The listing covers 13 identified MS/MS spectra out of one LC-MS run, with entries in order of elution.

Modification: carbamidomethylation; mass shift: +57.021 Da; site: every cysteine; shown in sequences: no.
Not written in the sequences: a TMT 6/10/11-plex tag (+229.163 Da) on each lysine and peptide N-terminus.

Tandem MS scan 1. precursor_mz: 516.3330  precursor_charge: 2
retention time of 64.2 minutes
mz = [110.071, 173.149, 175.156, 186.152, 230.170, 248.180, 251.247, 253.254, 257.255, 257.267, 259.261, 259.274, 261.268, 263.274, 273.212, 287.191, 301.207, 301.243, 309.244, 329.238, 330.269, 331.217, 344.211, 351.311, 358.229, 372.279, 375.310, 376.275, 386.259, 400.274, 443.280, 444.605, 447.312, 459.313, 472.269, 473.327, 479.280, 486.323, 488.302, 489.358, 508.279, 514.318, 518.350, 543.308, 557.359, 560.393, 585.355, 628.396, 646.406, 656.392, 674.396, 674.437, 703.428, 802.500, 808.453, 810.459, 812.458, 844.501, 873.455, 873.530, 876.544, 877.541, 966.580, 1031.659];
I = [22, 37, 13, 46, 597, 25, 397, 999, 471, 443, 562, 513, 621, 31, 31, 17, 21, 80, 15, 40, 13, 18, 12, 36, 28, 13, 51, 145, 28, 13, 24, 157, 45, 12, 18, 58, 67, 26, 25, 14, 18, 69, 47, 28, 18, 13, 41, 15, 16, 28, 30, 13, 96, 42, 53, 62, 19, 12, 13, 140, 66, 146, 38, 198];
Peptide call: VGGAAAK
Est. probability: 90%
Intensity explained: 22%; Species: Mytilus galloprovincialis; Residues whose order the peaks leave open: none
Fragment assignments:
| m/z | ion |
|---|---|
| 376.275 | y1 |
| 447.312 | y2 |
| 518.350 | y3 |
| 646.406 | y5 |
| 703.428 | y6 |
| 329.238 | b1 |
| 386.259 | b2 |
| 443.280 | b3 |
| 514.318 | b4 |
| 585.355 | b5 |
| 656.392 | b6 |
| 301.243 | a1 |
| 486.323 | a4 |
| 557.359 | a5 |
| 628.396 | a6 |
| 1031.659 | precursor |
| 230.170 | intact tag |

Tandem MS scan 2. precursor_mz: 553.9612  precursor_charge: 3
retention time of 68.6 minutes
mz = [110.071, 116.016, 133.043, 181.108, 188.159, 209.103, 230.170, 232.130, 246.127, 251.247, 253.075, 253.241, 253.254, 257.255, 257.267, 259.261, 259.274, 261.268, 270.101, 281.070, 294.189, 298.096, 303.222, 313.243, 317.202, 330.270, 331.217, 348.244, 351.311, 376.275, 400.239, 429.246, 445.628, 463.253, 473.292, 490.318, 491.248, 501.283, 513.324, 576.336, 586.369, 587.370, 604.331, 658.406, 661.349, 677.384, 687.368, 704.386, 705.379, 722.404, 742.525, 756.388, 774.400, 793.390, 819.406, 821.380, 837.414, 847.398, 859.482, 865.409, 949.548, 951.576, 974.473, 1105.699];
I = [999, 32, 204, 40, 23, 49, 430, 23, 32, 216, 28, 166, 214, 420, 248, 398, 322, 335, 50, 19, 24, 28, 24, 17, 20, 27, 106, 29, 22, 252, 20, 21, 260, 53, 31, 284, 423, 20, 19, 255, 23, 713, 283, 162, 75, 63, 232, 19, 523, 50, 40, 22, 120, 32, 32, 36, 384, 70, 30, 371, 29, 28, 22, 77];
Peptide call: TCITCHAPNK
Est. probability: 99%
Intensity explained: 63%; Species: Mytilus galloprovincialis; Residues whose order the peaks leave open: none
Fragment assignments:
| m/z | ion |
|---|---|
| 376.275 | y1 |
| 490.318 | y2 |
| 587.370 | y3 |
| 294.189 | y3²⁺ |
| 658.406 | y4 |
| 331.217 | b1 |
| 491.248 | b2 |
| 604.331 | b3 |
| 705.379 | b4 |
| 865.409 | b5 |
| 473.292 | y2-NH3 |
| 687.368 | b4-H2O |
| 847.398 | b5-H2O |
| 303.222 | a1 |
| 463.253 | a2 |
| 576.336 | a3 |
| 677.384 | a4 |
| 837.414 | a5 |
| 181.108 | internal HA-CO |
| 209.103 | internal HA |
| 270.101 | internal CH-CO |
| 298.096 | internal CH |
| 110.071 | imm(H) |
| 133.043 | imm(C(cam)) |
| 230.170 | intact tag |

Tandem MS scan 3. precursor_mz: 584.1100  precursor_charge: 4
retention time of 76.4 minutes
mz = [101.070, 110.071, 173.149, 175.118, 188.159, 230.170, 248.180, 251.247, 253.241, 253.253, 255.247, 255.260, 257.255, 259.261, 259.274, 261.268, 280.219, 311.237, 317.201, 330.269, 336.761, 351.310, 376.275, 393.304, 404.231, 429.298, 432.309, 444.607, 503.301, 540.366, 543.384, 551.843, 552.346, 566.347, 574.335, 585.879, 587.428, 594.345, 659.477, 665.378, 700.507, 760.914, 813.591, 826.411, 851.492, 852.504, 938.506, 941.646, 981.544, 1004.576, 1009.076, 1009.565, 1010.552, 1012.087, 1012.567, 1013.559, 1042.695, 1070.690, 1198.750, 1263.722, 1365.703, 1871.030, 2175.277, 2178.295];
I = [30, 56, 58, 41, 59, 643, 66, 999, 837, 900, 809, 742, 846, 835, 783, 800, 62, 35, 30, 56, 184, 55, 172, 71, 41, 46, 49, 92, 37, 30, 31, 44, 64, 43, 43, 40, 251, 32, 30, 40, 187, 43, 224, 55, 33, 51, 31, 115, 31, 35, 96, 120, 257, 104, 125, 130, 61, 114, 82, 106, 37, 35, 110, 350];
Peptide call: KIIQEQESGEKK
Est. probability: 90%
Intensity explained: 16%; Species: Mytilus galloprovincialis; Residues whose order the peaks leave open: E7-K11
Fragment assignments:
| m/z | ion |
|---|---|
| 376.275 | y1 |
| 1263.722 | y7 |
| 760.914 | y9²⁺ |
| 587.428 | b1 |
| 700.507 | b2 |
| 813.591 | b3 |
| 941.646 | b4 |
| 1070.690 | b5 |
| 1198.750 | b6 |
| 1042.695 | a5 |
| 101.070 | imm(Q) |
| 230.170 | intact tag |

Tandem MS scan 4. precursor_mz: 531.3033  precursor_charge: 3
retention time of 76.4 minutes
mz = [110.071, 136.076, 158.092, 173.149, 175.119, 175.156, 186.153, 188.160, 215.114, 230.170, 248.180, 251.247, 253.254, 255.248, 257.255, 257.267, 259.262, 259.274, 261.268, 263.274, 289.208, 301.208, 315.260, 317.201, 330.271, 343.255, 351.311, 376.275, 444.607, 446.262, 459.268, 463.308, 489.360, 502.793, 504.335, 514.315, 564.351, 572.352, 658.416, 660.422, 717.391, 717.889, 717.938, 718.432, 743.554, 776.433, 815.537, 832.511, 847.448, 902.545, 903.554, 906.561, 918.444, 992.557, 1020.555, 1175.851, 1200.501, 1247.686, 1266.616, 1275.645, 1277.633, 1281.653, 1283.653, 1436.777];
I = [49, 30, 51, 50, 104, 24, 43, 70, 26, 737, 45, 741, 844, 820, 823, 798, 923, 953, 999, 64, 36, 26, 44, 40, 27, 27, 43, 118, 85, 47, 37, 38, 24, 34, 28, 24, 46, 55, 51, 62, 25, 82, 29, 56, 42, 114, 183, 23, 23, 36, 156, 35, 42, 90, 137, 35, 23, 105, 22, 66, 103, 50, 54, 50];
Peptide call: SKGCEINLGR
Est. probability: 90%
Intensity explained: 14%; Species: Mytilus galloprovincialis; Residues whose order the peaks leave open: G3-C4, L8-G9
Fragment assignments:
| m/z | ion |
|---|---|
| 175.119 | y1 |
| 459.268 | y4 |
| 572.352 | y5 |
| 918.444 | y8 |
| 317.201 | b1 |
| 446.262 | b4²⁺ |
| 1020.555 | b5 |
| 1247.686 | b7 |
| 158.092 | y1-NH3 |
| 215.114 | y2-NH3 |
| 289.208 | a1 |
| 992.557 | a5 |
| 230.170 | intact tag |

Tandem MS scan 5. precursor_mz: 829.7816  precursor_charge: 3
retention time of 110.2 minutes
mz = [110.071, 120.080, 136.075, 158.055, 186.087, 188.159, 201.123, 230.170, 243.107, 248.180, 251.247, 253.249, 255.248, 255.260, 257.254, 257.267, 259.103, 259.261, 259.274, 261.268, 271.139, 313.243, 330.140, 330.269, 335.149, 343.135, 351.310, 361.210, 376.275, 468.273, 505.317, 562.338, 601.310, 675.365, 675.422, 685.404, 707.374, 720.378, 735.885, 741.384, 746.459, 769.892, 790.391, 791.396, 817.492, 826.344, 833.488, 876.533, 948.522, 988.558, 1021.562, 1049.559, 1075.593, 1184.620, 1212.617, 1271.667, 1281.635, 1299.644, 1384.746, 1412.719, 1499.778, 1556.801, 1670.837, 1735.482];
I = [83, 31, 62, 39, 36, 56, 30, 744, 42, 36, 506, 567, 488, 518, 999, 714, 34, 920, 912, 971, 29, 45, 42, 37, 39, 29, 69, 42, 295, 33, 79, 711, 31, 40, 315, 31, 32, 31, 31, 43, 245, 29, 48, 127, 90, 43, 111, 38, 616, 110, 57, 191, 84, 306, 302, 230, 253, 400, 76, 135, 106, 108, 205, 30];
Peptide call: MKDDTYSLSGNAAIGEK
Est. probability: 99%
Intensity explained: 31%; Species: Mytilus galloprovincialis; Residues whose order the peaks leave open: K2-D3, Y6-L8
Fragment assignments:
| m/z | ion |
|---|---|
| 376.275 | y1 |
| 505.317 | y2 |
| 562.338 | y3 |
| 675.422 | y4 |
| 746.459 | y5 |
| 817.492 | y6 |
| 988.558 | y8 |
| 1075.593 | y9 |
| 361.210 | b1 |
| 833.488 | b3 |
| 948.522 | b4 |
| 1049.559 | b5 |
| 1499.778 | b9 |
| 1556.801 | b10 |
| 1670.837 | b11 |
| 741.384 | b9-H2O²⁺ |
| 769.892 | b10-H2O²⁺ |
| 243.107 | internal GNA |
| 259.103 | internal SGN |
| 330.140 | internal SGNA |
| 136.075 | imm(Y) |
| 230.170 | intact tag |

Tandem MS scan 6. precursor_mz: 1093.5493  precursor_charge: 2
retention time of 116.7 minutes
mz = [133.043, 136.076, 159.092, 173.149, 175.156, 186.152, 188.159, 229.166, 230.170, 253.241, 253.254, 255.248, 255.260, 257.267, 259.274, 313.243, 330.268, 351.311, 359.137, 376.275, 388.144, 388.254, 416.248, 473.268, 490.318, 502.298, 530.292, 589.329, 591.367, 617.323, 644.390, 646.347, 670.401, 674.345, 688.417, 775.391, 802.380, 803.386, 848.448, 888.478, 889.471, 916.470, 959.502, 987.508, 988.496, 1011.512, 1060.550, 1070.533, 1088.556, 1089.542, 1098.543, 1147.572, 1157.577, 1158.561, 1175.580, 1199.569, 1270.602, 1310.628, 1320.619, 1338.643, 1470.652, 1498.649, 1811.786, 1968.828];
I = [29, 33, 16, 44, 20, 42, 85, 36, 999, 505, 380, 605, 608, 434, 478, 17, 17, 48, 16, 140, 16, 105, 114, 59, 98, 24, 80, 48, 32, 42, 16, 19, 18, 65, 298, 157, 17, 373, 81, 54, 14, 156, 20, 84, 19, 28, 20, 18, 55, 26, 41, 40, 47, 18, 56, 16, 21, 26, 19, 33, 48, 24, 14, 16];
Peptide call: WGGSGEIATSYCPTNK
Est. probability: 99%
Intensity explained: 48%; Species: Mytilus galloprovincialis; Residues whose order the peaks leave open: none
Fragment assignments:
| m/z | ion |
|---|---|
| 376.275 | y1 |
| 490.318 | y2 |
| 591.367 | y3 |
| 688.417 | y4 |
| 848.448 | y5 |
| 1011.512 | y6 |
| 1098.543 | y7 |
| 416.248 | b1 |
| 473.268 | b2 |
| 530.292 | b3 |
| 617.323 | b4 |
| 674.345 | b5 |
| 803.386 | b6 |
| 916.470 | b7 |
| 987.508 | b8 |
| 1088.556 | b9 |
| 1175.580 | b10 |
| 1338.643 | b11 |
| 670.401 | y4-H2O |
| 1157.577 | b10-H2O |
| 388.254 | a1 |
| 502.298 | a3 |
| 589.329 | a4 |
| 646.347 | a5 |
| 775.391 | a6 |
| 888.478 | a7 |
| 359.137 | internal CPT |
| 133.043 | imm(C(cam)) |
| 136.076 | imm(Y) |
| 159.092 | imm(W) |
| 230.170 | intact tag |

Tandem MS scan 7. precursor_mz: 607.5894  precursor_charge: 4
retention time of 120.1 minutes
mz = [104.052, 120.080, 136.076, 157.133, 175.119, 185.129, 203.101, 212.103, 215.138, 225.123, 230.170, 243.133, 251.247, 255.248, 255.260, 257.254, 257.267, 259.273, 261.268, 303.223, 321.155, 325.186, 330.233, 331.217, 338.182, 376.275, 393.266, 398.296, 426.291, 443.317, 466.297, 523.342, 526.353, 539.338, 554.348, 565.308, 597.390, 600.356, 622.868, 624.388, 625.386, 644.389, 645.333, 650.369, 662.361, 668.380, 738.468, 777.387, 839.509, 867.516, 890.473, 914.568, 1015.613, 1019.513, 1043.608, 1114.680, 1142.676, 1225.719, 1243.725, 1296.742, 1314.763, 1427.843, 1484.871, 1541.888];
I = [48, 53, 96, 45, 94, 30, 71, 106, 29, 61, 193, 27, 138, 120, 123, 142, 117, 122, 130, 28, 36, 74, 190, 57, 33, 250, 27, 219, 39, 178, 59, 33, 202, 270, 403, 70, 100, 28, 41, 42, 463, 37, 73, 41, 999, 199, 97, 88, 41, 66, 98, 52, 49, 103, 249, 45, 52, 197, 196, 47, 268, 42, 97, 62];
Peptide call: TPKEEVTALGGSMEYK
Est. probability: 99%
Intensity explained: 33%; Residues whose order the peaks leave open: P2-K3, S12-M13
Fragment assignments:
| m/z | ion |
|---|---|
| 376.275 | y1 |
| 539.338 | y2 |
| 668.380 | y3 |
| 331.217 | b1 |
| 393.266 | b3²⁺ |
| 914.568 | b4 |
| 1043.608 | b5 |
| 1142.676 | b6 |
| 1243.725 | b7 |
| 1314.763 | b8 |
| 1427.843 | b9 |
| 1484.871 | b10 |
| 1541.888 | b11 |
| 650.369 | y3-H2O |
| 1225.719 | b7-H2O |
| 1296.742 | b8-H2O |
| 303.223 | a1 |
| 1015.613 | a5 |
| 1114.680 | a6 |
| 104.052 | imm(M) |
| 136.076 | imm(Y) |
| 230.170 | intact tag |

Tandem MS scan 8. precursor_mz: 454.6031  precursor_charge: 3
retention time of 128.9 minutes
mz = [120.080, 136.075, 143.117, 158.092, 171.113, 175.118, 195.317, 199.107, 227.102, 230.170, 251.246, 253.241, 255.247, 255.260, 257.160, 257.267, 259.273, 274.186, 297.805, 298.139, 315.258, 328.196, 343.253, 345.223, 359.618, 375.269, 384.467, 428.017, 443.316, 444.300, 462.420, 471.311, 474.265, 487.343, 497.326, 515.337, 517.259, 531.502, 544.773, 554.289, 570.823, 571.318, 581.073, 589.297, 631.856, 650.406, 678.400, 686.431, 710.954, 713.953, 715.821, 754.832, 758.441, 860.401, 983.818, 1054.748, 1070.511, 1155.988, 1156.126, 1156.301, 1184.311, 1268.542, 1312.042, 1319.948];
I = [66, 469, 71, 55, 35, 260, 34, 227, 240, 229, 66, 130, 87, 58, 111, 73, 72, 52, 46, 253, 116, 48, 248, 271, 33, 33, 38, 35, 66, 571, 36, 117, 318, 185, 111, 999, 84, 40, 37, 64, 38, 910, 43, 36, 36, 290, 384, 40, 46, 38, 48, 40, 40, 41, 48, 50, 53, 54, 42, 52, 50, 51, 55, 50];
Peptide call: ITAYIPEAVR
Est. probability: 99%
Intensity explained: 76%; Species: Mytilus galloprovincialis; Residues whose order the peaks leave open: none
Fragment assignments:
| m/z | ion |
|---|---|
| 175.118 | y1 |
| 274.186 | y2 |
| 345.223 | y3 |
| 474.265 | y4 |
| 571.318 | y5 |
| 343.253 | b1 |
| 444.300 | b2 |
| 515.337 | b3 |
| 678.400 | b4 |
| 158.092 | y1-NH3 |
| 257.160 | y2-NH3 |
| 328.196 | y3-NH3 |
| 554.289 | y5-NH3 |
| 497.326 | b3-H2O |
| 315.258 | a1 |
| 487.343 | a3 |
| 650.406 | a4 |
| 143.117 | internal AV-CO |
| 171.113 | internal AV |
| 199.107 | internal PE-CO |
| 227.102 | internal PE |
| 298.139 | internal PEA |
| 136.075 | imm(Y) |
| 230.170 | intact tag |

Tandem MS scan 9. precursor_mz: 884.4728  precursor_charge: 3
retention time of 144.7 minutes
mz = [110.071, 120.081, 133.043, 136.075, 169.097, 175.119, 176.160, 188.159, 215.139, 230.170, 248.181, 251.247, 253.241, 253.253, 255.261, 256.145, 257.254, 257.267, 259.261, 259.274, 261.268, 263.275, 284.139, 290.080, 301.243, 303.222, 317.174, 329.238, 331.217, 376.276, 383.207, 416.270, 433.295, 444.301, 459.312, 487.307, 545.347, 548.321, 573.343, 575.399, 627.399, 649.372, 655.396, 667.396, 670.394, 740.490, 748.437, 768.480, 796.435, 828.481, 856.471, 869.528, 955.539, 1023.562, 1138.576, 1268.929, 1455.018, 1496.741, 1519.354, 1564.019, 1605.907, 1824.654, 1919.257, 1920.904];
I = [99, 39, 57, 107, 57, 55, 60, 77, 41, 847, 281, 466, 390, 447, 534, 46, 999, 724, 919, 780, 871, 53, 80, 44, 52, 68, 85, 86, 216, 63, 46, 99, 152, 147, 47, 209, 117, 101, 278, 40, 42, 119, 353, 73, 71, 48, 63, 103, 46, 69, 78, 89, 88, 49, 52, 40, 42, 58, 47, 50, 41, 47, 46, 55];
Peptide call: TLEPWVVTSDRDNLEGFSK
Est. probability: 90%
Intensity explained: 20%; Species: Mytilus galloprovincialis; Residues whose order the peaks leave open: V7-T8, S9-R11, N13-L14, G16-S18
Fragment assignments:
| m/z | ion |
|---|---|
| 376.276 | y1 |
| 667.396 | y4 |
| 796.435 | y5 |
| 1023.562 | y7 |
| 1138.576 | y8 |
| 1496.741 | y11 |
| 331.217 | b1 |
| 444.301 | b2 |
| 573.343 | b3 |
| 670.394 | b4 |
| 856.471 | b5 |
| 955.539 | b6 |
| 303.222 | a1 |
| 545.347 | a3 |
| 828.481 | a5 |
| 120.081 | imm(F) |
| 230.170 | intact tag |

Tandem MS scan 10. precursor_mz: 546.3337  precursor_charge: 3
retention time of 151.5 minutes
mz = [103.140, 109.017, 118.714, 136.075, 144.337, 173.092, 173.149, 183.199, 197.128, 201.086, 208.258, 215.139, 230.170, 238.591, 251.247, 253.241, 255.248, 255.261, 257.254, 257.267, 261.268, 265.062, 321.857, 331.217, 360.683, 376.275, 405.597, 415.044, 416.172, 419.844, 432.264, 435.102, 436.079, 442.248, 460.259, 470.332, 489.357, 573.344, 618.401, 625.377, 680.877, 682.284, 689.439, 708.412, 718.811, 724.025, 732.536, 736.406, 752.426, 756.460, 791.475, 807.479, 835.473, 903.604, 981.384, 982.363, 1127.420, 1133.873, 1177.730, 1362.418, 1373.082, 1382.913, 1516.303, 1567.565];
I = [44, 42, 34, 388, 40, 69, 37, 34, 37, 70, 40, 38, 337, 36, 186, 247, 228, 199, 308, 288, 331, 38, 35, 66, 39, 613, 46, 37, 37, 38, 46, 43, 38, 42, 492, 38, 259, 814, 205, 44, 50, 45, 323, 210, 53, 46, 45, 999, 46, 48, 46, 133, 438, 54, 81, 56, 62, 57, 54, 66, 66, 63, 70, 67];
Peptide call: TELYVIAEIK
Est. probability: 99%
Intensity explained: 61%; Species: Mytilus galloprovincialis; Residues whose order the peaks leave open: none
Fragment assignments:
| m/z | ion |
|---|---|
| 376.275 | y1 |
| 489.357 | y2 |
| 618.401 | y3 |
| 689.439 | y4 |
| 1177.730 | y8 |
| 331.217 | b1 |
| 460.259 | b2 |
| 573.344 | b3 |
| 736.406 | b4 |
| 835.473 | b5 |
| 442.248 | b2-H2O |
| 432.264 | a2 |
| 708.412 | a4 |
| 807.479 | a5 |
| 173.092 | internal AE-CO |
| 201.086 | internal AE |
| 136.075 | imm(Y) |
| 230.170 | intact tag |

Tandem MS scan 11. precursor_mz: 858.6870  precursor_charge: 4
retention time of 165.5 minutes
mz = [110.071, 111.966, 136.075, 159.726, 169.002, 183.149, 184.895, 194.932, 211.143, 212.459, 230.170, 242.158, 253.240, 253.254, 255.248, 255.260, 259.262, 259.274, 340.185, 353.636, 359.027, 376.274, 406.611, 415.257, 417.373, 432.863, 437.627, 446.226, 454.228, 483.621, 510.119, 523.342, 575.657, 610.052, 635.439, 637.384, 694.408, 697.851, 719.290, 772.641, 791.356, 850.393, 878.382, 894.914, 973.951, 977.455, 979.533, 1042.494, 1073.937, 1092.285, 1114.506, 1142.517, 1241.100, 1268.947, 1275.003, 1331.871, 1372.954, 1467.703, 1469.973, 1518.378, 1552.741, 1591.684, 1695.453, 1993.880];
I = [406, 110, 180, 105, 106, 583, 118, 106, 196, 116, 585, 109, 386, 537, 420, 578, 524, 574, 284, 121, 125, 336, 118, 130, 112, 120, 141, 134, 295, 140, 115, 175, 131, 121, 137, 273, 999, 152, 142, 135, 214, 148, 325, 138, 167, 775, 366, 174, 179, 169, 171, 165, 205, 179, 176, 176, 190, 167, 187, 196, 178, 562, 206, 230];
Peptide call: GSNTCEVHFDNTPVPIENVIGEVGGGFK
Est. probability: 90%
Intensity explained: 36%; Species: Mytilus galloprovincialis; Residues whose order the peaks leave open: G1-E6, F9-T12, P13-I20, G21-V23
Fragment assignments:
| m/z | ion |
|---|---|
| 376.274 | y1 |
| 523.342 | y2 |
| 637.384 | y4 |
| 694.408 | y5 |
| 979.533 | y8 |
| 878.382 | b6 |
| 977.455 | b7 |
| 1114.506 | b8 |
| 1591.684 | b12 |
| 850.393 | a6 |
| 340.185 | internal PIE |
| 454.228 | internal PIEN |
| 110.071 | imm(H) |
| 230.170 | intact tag |

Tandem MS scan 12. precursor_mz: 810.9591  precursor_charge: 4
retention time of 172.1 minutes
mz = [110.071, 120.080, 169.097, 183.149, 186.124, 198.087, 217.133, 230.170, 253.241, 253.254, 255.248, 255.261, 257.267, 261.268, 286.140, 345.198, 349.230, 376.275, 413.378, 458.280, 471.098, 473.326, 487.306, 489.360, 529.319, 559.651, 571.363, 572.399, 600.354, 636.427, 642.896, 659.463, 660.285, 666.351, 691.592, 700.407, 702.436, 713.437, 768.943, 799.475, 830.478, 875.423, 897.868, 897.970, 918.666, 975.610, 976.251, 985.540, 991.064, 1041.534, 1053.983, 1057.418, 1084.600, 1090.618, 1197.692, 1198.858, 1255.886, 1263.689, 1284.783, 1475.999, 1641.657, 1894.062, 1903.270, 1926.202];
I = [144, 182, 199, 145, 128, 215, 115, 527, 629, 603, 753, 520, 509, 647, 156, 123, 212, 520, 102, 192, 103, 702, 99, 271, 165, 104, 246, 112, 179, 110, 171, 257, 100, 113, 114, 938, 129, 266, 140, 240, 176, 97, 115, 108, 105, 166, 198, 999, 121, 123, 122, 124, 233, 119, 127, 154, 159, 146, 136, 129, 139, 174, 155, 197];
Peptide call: DLLEVADVLNM(ox)AVDNVPKEEVPK
Est. probability: 90%
Intensity explained: 36%; Species: Mytilus galloprovincialis; Residues whose order the peaks leave open: A6-D7, N10-V16, P17-K18
Fragment assignments:
| m/z | ion |
|---|---|
| 376.275 | y1 |
| 473.326 | y2 |
| 572.399 | y3 |
| 830.478 | y5 |
| 1284.783 | y7 |
| 642.896 | y7²⁺ |
| 345.198 | b1 |
| 458.280 | b2 |
| 571.363 | b3 |
| 700.407 | b4 |
| 799.475 | b5 |
| 985.540 | b7 |
| 1084.600 | b8 |
| 1197.692 | b9 |
| 286.140 | internal VAD |
| 230.170 | intact tag |

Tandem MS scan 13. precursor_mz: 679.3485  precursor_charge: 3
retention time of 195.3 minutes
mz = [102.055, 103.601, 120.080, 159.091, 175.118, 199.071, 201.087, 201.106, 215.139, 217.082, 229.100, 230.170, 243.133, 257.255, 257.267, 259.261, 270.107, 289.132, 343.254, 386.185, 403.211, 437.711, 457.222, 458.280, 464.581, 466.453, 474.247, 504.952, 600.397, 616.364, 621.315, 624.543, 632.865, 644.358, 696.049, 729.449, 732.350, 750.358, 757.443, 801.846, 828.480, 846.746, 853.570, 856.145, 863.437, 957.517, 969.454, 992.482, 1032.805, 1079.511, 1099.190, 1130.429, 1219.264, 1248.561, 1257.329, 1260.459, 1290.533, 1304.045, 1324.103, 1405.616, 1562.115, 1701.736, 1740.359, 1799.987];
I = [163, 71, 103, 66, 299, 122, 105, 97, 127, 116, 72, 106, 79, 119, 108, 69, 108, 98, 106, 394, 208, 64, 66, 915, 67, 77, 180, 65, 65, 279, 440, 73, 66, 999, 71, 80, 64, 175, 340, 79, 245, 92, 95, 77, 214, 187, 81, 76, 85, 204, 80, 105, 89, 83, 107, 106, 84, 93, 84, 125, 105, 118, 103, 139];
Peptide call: LDWIAESELEFAPMR
Est. probability: 99%
Intensity explained: 69%; Species: Mytilus galloprovincialis; Residues whose order the peaks leave open: P13-M14
Fragment assignments:
| m/z | ion |
|---|---|
| 175.118 | y1 |
| 403.211 | y3 |
| 474.247 | y4 |
| 621.315 | y5 |
| 750.358 | y6 |
| 863.437 | y7 |
| 992.482 | y8 |
| 1079.511 | y9 |
| 343.254 | b1 |
| 458.280 | b2 |
| 644.358 | b3 |
| 757.443 | b4 |
| 828.480 | b5 |
| 957.517 | b6 |
| 289.132 | y2-NH3 |
| 386.185 | y3-NH3 |
| 457.222 | y4-NH3 |
| 732.350 | y6-H2O |
| 616.364 | a3 |
| 729.449 | a4 |
| 199.071 | internal ES-H2O |
| 201.087 | internal AE |
| 201.106 | internal PM-CO |
| 215.139 | internal EL-CO |
| 217.082 | internal ES |
| 229.100 | internal PM |
| 243.133 | internal EL |
| 102.055 | imm(E) |
| 120.080 | imm(F) |
| 159.091 | imm(W) |
| 230.170 | intact tag |

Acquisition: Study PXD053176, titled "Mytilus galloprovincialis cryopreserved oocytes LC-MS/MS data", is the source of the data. The biological material was derived from Mytilus galloprovincialis. The study tests how two cryoprotectants, dimethyl sulfoxide and ethylene glycol, affect Mediterranean mussel oocytes, either alone with flash freezing or followed by monitored slow freezing, against seawater controls. Oocytes from four females were split into five treatments. The 20 samples were TMT-labelled and pooled, so each run holds a mix of conditions. Recorded for this sample: material: oocytes; multiplexed conditions: seawater control, DMSO 1.5 M, ethylene glycol 1.5 M, each cryoprotectant with flash freezing or monitored slow freezing; fraction: 5. Enzymatic digestion was performed using trypsin. These spectra were measured on LTQ Orbitrap Elite.